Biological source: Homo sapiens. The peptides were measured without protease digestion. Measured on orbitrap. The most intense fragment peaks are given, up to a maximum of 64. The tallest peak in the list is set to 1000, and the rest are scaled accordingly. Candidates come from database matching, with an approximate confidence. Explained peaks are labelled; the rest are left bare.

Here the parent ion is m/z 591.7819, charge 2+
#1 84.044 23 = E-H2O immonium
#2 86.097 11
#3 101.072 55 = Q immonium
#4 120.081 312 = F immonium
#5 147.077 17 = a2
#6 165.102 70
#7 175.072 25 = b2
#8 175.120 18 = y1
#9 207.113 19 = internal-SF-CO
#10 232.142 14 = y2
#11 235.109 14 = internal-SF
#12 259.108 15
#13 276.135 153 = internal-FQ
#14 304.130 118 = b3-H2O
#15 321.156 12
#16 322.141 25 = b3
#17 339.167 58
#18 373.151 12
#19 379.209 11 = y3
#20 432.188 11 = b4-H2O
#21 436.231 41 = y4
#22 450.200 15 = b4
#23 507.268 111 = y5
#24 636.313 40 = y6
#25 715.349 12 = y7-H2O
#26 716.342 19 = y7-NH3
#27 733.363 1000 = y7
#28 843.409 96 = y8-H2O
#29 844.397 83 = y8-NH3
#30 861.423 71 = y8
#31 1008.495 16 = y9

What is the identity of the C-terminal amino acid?
Arginine, i.e. R.

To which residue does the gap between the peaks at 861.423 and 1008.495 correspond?
The interval measures 147.072 and matches phenylalanine (F), residue mass 147.068.

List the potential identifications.
* SSFQPEAGFGR [99%]

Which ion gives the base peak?
mz=733.363; ion=y7; description=the last 7 residues (PEAGFGR), charge 1+